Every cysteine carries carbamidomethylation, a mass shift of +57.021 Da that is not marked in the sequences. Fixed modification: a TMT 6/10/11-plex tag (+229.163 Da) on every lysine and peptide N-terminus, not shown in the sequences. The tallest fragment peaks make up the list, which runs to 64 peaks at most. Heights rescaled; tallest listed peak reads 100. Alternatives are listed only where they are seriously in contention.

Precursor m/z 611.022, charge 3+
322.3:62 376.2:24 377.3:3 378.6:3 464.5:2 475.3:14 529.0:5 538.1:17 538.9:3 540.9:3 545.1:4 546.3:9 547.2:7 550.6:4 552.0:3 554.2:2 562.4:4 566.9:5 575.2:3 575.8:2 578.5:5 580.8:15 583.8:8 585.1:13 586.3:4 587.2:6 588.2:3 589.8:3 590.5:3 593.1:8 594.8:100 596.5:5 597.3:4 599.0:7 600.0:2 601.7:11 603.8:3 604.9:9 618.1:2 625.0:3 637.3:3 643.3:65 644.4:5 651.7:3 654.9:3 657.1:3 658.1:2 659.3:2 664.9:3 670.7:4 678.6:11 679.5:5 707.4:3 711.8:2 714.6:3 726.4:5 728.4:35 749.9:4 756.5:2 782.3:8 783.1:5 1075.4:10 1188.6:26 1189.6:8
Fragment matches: 594.8 is b8^2+; 643.3 is y4 or b9^2+; 322.3 is y4^2+; 728.4 is b11^2+; 1188.6 is b8; 376.2 is y1; 538.1 is b7^2+; 475.3 is y2; 678.6 is b10^2+; 1075.4 is b7; 604.9 is parent-18^3+; 546.3 is y3; 1189.6 is b8 M+1; 377.3 is y1 M+1; 756.5 is y5
Sequences that fit: {"IWPGYNDLPAVK": "secure, 99%"}
Matched intensity: 64%
Bond coverage: 5 of 11
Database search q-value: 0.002
Source protein: Cyclin-dependent kinase 11B (Cdk11b, P24788)
Organism: Mus musculus
Precursor neutral mass: 1830.044 Da
Order taken from the database: I1-D7

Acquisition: In terms of species, the sample is from Mus musculus. Digestion protease: trypsin. Precursor fragmentation: CID. Fragment m/z values are accurate only to about 0.5.